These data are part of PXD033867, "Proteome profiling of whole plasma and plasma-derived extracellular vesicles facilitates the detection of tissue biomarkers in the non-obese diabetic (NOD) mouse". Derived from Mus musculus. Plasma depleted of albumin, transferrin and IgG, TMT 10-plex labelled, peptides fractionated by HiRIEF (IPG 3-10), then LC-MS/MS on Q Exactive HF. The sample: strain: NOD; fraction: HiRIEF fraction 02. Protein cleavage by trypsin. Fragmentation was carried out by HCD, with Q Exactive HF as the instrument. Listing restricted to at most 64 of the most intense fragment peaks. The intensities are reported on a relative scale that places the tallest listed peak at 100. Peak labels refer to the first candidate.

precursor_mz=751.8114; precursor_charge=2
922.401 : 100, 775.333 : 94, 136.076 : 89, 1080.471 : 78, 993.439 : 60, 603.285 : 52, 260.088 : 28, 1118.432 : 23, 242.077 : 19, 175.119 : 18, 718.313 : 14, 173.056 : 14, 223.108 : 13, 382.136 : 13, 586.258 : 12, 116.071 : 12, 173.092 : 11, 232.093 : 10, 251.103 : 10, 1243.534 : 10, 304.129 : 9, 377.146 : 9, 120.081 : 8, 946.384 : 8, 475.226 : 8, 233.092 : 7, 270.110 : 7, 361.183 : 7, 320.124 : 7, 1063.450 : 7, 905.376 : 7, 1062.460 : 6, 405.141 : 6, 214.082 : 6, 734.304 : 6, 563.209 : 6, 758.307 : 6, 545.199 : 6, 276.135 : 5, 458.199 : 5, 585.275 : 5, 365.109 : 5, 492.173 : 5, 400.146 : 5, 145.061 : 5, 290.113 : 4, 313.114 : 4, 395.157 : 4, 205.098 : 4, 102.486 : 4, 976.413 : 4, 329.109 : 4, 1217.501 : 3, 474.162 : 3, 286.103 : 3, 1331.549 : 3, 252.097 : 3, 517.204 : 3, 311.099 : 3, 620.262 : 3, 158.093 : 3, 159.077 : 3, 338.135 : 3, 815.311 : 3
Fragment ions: 175.119 = y1, 361.183 = y3, 475.226 = y4, 603.285 = y5, 718.313 = y6, 775.333 = y7, 922.401 = y8, 993.439 = y9, 1080.471 = y10, 1243.534 = y11, 173.056 = b2, 260.088 = b3, 158.093 = y1-NH3, 458.199 = y4-NH3, 585.275 = y5-H2O, 586.258 = y5-NH3, 758.307 = y7-NH3, 905.376 = y8-NH3, 976.413 = y9-NH3, 1062.460 = y10-H2O, 1063.450 = y10-NH3, 242.077 = b3-H2O, 405.141 = b4-H2O, 492.173 = b5-H2O, 563.209 = b6-H2O, 145.061 = a2, 232.093 = a3, 159.077 = SA internal, 205.098 = FG internal, 223.108 = SY-CO internal, 233.092 = SY-H2O internal, 251.103 = SY internal, 276.135 = AFG internal, 320.124 = FGD internal, 338.135 = SYS internal, 395.157 = GSYS internal, 120.081 = immonium F, 136.076 = immonium Y
Match: DGSYSAFGDQNGER 99%
Calculated monoisotopic mass: 1501.6070 Da | Precursor mass error: +0.9 ppm | Share of listed intensity explained: 82% | Cleavages seen: 11 of 13 | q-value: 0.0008 | Order taken from the database: D1-G2, G12-E13